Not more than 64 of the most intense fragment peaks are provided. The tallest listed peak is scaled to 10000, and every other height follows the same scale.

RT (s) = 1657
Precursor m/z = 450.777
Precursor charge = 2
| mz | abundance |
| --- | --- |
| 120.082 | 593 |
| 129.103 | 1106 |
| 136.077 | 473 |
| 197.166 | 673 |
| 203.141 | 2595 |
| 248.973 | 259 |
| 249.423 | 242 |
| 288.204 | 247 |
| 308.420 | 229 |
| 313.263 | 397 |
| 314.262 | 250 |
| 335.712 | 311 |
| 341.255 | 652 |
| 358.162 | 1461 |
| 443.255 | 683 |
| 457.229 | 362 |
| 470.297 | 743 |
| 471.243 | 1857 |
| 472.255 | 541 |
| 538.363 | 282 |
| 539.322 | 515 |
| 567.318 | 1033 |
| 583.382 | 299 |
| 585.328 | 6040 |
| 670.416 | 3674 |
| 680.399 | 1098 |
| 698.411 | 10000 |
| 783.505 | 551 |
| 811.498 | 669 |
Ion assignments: y2 +LA = 203.141; b3 +KVL = 341.255; b4 +E = 470.297; b5 +D = 585.328; b6 +I = 698.411; b7 +L = 811.498; b5-H2O = 567.318; b6-H2O = 680.399; a3 = 313.263; a6 = 670.416; a7 = 783.505; LED internal = 358.162; VLED internal = 457.229
Best hit: KVLEDILA
ID confidence: 99%
Mods: none | Theoretical neutral mass: 899.5328 Da | Matched intensity: 77% | Cleavages seen: 5 of 7 | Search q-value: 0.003 | Observed mass: 899.539 Da | Termini: one end was not made by the enzyme | Order not fixed by the main ion series: K1-L3

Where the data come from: The analysed material came from Desulfofundulus sp. TPOSR. Proteins were cut into peptides with trypsin. How were the spectra acquired? On Orbitrap Exploris 480, using HCD.